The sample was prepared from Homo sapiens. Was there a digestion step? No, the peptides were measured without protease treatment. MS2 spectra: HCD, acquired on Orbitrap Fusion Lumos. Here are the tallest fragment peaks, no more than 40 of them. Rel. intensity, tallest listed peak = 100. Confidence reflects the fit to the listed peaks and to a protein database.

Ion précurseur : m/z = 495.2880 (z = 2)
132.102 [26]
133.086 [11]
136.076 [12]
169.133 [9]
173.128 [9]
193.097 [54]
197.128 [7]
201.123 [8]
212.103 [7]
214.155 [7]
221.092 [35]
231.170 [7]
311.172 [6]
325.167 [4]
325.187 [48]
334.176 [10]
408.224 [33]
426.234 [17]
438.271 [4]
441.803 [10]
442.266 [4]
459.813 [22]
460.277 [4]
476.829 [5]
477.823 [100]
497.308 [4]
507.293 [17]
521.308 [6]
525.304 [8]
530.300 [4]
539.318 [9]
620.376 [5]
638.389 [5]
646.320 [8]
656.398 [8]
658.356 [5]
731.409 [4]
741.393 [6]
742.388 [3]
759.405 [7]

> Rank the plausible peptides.
* GYLPVQTVL, 99%

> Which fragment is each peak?
a2 at 193.097, internal PVQ at 325.187, b2 at 221.092, y1 at 132.102, internal PVQT at 426.234, immonium Y at 136.076, b3 at 334.176, internal PVQTV at 525.304, y6 at 656.398, b7 at 759.405, y2 at 231.170, b7-18 at 741.393, b6 at 658.356, y6-18 at 638.389, y4-18 at 442.266, a7 at 731.409, y4 at 460.277, internal LPVQ at 438.271, b5 at 530.300